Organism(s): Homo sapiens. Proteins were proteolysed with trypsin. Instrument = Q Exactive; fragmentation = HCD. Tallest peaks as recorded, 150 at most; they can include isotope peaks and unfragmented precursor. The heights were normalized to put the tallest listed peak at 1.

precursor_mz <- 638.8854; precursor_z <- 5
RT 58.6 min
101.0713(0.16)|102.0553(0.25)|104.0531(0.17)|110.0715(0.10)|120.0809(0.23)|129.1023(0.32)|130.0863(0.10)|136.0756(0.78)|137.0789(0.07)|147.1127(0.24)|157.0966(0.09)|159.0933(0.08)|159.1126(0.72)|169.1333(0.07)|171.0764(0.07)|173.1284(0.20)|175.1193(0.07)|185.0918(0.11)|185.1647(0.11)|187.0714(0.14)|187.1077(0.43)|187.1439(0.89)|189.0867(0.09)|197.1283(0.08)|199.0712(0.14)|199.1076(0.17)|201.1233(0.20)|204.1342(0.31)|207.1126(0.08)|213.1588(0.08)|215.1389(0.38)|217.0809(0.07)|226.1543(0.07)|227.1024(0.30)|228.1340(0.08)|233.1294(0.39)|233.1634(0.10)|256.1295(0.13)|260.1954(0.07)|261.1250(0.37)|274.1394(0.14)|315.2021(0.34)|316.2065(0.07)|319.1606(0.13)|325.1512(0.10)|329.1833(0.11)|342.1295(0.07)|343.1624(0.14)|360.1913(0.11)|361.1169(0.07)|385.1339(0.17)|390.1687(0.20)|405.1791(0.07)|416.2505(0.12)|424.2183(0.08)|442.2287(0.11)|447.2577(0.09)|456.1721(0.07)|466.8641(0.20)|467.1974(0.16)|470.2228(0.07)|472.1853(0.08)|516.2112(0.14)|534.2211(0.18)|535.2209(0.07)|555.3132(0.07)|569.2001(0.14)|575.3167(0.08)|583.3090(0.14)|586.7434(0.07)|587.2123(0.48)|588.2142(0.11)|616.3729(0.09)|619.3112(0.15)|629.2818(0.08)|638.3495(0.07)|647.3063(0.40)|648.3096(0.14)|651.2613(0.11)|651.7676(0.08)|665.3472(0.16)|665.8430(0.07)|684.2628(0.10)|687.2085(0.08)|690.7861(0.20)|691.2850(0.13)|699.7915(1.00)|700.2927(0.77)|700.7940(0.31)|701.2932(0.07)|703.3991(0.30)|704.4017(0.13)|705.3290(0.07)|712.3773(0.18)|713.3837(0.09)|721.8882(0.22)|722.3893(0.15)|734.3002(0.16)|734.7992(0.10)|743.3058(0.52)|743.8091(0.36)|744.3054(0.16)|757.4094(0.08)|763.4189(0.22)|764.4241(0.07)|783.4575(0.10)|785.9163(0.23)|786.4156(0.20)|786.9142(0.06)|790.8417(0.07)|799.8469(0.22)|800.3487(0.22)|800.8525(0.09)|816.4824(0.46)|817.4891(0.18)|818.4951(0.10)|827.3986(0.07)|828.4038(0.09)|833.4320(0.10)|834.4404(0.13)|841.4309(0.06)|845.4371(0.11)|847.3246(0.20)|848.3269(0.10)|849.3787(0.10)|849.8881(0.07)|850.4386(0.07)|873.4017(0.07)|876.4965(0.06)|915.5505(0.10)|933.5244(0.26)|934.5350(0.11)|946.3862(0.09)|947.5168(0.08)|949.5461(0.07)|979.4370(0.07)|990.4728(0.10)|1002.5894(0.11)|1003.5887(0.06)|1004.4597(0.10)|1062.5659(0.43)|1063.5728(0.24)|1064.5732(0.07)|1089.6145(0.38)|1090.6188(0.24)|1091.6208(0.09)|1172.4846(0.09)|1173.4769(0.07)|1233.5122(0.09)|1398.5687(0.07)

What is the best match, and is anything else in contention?
M[+15.9949]LESGLPEMNDPYVLSPEDDDDHQKDGK [99%]

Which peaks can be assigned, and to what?
101.0713: immonium Q | 102.0553: immonium E | 104.0531: immonium M | 110.0715: immonium H | 129.1023: y1-H2O | 130.0863: y1-NH3 | 136.0756: immonium Y | 137.0789: immonium Y isotope | 147.1127: y1 | 187.1077: y2-NH3 | 197.1283: b2-CH4SO | 204.1342: y2 | 233.1294: a2 | 261.1250: b2 | 319.1606: y3 | 342.1295: int PED | 360.1913: int PYV | 361.1169: int MND | 390.1687: b3 | 447.2577: y4 | 466.8641: y12+++ | 467.1974: y12+++ isotope | 470.2228: b5-CH4SO | 472.1853: int PEMN | 516.2112: b5-H2O | 534.2211: b5 | 535.2209: b5 isotope | 575.3167: y5 | 583.3090: b6-CH4SO | 586.7434: y10++ | 587.2123: int PEMND | 588.2142: int PEMND isotope | 619.3112: a6 | 647.3063: b6 | 648.3096: b6 isotope | 651.2613: y11++ | 651.7676: y11++ isotope | 684.2628: int PEMNDP | 687.2085: int PEDDDD | 690.7861: y12-H2O++ | 691.2850: y12-H2O++ isotope | 699.7915: y12++ | 700.2927: y12++ isotope | 700.7940: y12++ 2nd isotope | 701.2932: y12++ 3rd isotope | 712.3773: y6 | 713.3837: y6 isotope | 734.3002: y13-H2O++ | 734.7992: y13-H2O++ isotope | 743.3058: y13++ | 743.8091: y13++ isotope | 744.3054: y13++ 2nd isotope | 790.8417: y14-H2O++ | 799.8469: y14++ | 800.3487: y14++ isotope | 800.8525: y14++ 2nd isotope | 827.3986: y7 | 849.3787: y15++ | 849.8881: y15++ isotope | 873.4017: b8 | 979.4370: y17++ | 1172.4846: y10 | 1233.5122: b11 | 1398.5687: y12

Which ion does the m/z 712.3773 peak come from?
The signal at m/z 712.3773 corresponds to y6, namely the last 6 residues (HQKDGK), charge 1+.

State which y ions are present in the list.
y1, y2, y3, y4, y5, y6, y7, y10, y11, y12, y13, y14, y15 and y17.

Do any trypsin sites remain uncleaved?
1 left uncut: after K25.

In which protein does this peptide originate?
Zinc finger protein 384 (ZNF384, Q8TF68), residues 199 to 226.